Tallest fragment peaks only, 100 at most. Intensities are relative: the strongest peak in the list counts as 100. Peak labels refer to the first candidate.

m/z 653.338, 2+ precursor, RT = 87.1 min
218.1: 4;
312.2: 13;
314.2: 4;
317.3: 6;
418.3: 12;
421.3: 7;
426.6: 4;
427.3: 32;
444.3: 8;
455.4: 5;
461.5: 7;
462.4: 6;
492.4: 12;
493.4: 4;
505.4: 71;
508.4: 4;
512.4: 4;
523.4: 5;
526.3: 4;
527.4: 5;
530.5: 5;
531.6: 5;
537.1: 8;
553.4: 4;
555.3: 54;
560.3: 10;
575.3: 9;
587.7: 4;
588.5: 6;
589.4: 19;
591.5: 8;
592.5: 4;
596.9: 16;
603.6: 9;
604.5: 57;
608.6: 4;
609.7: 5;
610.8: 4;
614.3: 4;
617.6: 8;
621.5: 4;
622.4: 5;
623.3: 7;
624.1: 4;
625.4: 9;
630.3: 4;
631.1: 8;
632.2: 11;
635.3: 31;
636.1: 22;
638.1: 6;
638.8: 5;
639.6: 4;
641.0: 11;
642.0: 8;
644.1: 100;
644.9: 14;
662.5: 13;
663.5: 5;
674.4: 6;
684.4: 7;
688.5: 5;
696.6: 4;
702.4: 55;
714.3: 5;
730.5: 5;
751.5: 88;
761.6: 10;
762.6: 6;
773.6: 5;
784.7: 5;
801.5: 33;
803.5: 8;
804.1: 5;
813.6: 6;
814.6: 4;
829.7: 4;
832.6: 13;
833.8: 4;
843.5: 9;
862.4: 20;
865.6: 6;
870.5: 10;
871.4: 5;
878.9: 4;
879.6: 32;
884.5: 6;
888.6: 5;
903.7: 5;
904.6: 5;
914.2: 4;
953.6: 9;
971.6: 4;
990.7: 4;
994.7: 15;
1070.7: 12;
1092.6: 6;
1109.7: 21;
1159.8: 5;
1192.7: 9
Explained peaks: nothing assigned
Best hit: unknown

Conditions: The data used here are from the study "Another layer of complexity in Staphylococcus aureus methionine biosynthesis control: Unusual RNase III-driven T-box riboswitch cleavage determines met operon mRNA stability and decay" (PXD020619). The sample under study is from Staphylococcus aureus subsp. aureus str. Newman. Enzyme: trypsin. MS/MS fragmentation: CID. Fragment masses are of low resolution, good to about 0.5 m/z.